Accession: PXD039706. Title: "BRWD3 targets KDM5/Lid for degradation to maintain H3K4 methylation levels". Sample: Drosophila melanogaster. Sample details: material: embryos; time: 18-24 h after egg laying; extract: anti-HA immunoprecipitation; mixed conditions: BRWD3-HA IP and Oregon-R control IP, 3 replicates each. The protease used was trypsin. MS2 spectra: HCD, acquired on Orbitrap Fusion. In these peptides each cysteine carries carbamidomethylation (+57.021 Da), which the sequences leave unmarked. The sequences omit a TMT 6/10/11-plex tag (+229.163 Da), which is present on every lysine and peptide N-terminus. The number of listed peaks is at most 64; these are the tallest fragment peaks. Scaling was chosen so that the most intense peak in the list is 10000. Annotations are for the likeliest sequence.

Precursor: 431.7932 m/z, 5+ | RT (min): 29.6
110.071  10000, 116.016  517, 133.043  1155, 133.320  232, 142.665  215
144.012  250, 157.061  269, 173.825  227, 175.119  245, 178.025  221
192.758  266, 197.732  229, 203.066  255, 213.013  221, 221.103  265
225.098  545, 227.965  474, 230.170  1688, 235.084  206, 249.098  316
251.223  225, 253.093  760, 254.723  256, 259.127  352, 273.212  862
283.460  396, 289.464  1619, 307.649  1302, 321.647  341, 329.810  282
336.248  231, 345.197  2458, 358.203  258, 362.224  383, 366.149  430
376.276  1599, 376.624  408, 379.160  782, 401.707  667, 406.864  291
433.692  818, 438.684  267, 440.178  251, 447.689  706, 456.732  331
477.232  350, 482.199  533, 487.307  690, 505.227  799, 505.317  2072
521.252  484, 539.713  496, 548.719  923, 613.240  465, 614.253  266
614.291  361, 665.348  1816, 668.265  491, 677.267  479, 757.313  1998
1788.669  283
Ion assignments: 110.07: Imm-H, 133.04: Imm-C(cam), 203.07: SD internal, 225.10: HS internal, 230.17: whole tag, 253.09: HD internal, 321.65: b3(2+), 345.20: b1, 366.15: b7(3+), 376.28: y1, 379.16: b4(2+), 401.71: y4(2+), 438.68: b5-H2O(2+), 447.69: b5(2+), 456.73: y5-H2O(2+), 477.23: a2, 482.20: b6-H2O(2+), 487.31: y2-H2O, 505.23: b2, 505.32: y2, 521.25: y6-H2O(2+), 539.71: b7-H2O(2+), 548.72: b7(2+), 613.24: b8(2+), 614.29: a3, 665.35: y3, 668.27: b9-H2O(2+), 677.27: b9(2+), 757.31: b4
Match: DCHDHSDEQHCEK
Reliability: confident
Modified residues: only the fixed ones | Elemental formula: C80[13C]8H133N25[15N]2O32S2 | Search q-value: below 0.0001 | Residues whose order the peaks leave open: S6-D7